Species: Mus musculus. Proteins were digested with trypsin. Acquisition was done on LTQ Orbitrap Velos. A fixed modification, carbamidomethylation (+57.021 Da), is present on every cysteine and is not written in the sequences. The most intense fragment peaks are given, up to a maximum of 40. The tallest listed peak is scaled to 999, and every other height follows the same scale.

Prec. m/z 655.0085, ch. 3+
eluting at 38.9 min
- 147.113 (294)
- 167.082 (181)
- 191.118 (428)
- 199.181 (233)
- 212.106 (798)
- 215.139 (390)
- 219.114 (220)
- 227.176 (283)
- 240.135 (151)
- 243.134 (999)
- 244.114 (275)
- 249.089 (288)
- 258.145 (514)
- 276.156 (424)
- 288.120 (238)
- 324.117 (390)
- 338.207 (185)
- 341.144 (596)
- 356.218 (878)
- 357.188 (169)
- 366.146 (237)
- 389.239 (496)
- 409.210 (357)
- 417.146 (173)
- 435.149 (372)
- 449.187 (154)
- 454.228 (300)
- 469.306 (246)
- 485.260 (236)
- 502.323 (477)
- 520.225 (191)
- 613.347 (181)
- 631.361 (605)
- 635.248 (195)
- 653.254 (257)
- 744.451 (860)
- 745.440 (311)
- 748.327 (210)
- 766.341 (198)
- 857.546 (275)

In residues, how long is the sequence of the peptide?
Length: 17 residues.

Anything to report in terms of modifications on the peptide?
Yes. The peptide carries the following: oxidation on M3.

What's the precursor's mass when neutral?
In daltons, 1962.004, from (m/z − 1.00728) × 3.

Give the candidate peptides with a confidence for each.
{"AFM(ox)TADLPNELIELLEK": 0.99}

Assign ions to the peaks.
147.11 y1
276.16 y2
389.24 y3
502.32 y4
631.36 y5
744.45 y6
857.55 y7
219.11 b2
366.15 b3
653.25 b6
766.34 b7
258.15 y2-18
613.35 y5-18
449.19 b4-18
520.23 b5-18
635.25 b6-18
748.33 b7-18
191.12 a2
199.18 internal LI-28
215.14 internal EL-28
227.18 internal LI
243.13 internal EL
249.09 internal M(ox)T
288.12 internal TAD
338.21 internal ELI-18
341.14 internal PNE
356.22 internal ELI
454.23 internal LPNE
485.26 internal ELIE

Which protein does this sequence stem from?
Clathrin heavy chain 1 (Cltc, Q68FD5), residues 994 to 1010 (other genes whose proteins hold it: 1).

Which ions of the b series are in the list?
b2, b3, b6 and b7.

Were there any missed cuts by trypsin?
No missed cleavages.

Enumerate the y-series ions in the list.
y1, y2, y3, y4, y5, y6 and y7.